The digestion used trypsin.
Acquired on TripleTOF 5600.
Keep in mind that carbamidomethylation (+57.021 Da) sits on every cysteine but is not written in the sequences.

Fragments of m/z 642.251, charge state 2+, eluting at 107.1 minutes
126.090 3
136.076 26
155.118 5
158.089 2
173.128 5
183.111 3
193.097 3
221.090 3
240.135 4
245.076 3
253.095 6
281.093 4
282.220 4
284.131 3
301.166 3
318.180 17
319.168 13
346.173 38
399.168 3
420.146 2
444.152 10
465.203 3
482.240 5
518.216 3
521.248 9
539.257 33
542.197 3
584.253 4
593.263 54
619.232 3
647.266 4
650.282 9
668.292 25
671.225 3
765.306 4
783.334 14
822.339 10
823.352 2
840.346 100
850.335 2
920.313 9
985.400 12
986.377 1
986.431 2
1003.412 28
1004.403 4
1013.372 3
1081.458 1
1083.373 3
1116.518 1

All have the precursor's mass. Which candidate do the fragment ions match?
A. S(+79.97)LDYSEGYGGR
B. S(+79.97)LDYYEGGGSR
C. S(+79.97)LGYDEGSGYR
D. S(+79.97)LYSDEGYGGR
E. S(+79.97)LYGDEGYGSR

The answer is E.

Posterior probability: 0.99
Annotated peaks: 136.076 immonium Y | 158.089 y1-NH3 | 183.111 b2-H3PO4 | 193.097 int(YG-CO) | 221.090 int(YG) | 245.076 int(DE) | 253.095 a2 | 281.093 b2 | 301.166 y3-H2O | 319.168 y3 | 346.173 b3-H3PO4 | 444.152 b3 | 465.203 y4-NH3 | 482.240 y4 | 518.216 b5-H3PO4 | 521.248 y5-H2O | 539.257 y5 | 593.263 p-H3PO4++ | 647.266 b6-H3PO4 | 650.282 y6-H2O | 668.292 y6 | 765.306 y7-H2O | 783.334 y7 | 822.339 y8-H2O | 840.346 y8 | 985.400 y9-H2O | 986.377 y9-NH3 | 1003.412 y9 | 1116.518 y10